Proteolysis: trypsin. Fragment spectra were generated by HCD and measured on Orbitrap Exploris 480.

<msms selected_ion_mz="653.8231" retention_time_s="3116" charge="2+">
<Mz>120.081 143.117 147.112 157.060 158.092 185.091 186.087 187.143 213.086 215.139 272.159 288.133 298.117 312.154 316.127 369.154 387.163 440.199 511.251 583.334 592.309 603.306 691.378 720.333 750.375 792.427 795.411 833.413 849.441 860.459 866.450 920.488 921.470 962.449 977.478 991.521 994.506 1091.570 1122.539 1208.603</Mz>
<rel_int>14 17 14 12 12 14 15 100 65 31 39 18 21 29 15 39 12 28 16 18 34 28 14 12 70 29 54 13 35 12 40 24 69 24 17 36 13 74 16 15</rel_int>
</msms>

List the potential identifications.
EWAAVFGDGQVK (confidence 99%)

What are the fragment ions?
{"750.375": "y(7)", "369.154": "b(3)-H2O", "991.521": "y(10)", "849.441": "y(8)", "603.306": "y(6)", "920.488": "y(9)", "298.117": "b(2)-H2O", "288.133": "a(2)", "316.127": "b(2)", "120.081": "F immonium", "147.112": "y(1)", "387.163": "b(3)"}

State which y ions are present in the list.
y1, y6, y7, y8, y9 and y10.

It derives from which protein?
Islet cell autoantigen 1 (ICA1, Q05084), residues 393 to 404.